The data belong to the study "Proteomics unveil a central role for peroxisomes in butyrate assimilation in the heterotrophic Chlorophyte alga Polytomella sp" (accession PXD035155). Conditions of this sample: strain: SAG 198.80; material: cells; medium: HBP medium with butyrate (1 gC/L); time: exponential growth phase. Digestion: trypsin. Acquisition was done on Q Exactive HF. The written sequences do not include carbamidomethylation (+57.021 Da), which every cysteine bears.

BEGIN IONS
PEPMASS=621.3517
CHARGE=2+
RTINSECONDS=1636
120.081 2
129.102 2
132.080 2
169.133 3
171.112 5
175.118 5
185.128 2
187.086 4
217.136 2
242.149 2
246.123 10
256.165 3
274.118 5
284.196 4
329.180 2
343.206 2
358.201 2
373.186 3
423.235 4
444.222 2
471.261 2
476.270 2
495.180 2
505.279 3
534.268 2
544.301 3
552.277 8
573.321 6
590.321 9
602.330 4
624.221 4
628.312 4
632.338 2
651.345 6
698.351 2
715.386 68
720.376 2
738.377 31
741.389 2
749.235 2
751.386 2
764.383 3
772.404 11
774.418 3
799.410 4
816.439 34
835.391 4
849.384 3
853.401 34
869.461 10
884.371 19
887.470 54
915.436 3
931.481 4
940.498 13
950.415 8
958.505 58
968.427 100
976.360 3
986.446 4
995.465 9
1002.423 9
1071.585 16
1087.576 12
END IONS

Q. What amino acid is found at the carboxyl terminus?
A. Arginine [R].

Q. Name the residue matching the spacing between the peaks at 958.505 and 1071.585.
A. The gap amounts to 113.080; the matching residue is leucine or isoleucine (L/I) at residue mass 113.084.

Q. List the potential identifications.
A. {"VALAATPFQAPR": "99%"}

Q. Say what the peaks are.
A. 715.386 = y6; 958.505 = y9; 887.470 = y8; 816.439 = y7; 1071.585 = y10; 940.498 = y9-H2O; 869.461 = y8-H2O; 175.118 = y1; 171.112 = b2; 284.196 = b3; 799.410 = y7-NH3; 256.165 = ALA internal; 373.186 = PFQ internal; 444.222 = PFQA internal; 358.201 = y6^2+; 185.128 = AL internal; 698.351 = y6-NH3; 120.081 = immonium F; 343.206 = y3; 471.261 = y4

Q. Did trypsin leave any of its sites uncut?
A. Zero.

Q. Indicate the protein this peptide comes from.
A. Malonyl-CoA:ACP transacylase (MAT) domain-containing protein (PPAR00522_LOCUS7849, A0A6U0V705, Polytomella parva), residues 267 to 278.

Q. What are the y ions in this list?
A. y1, y3, y4, y6, y7, y8, y9 and y10.

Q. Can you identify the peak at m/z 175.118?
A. m/z 175.118 = y1; the last residue (R), charge 1+.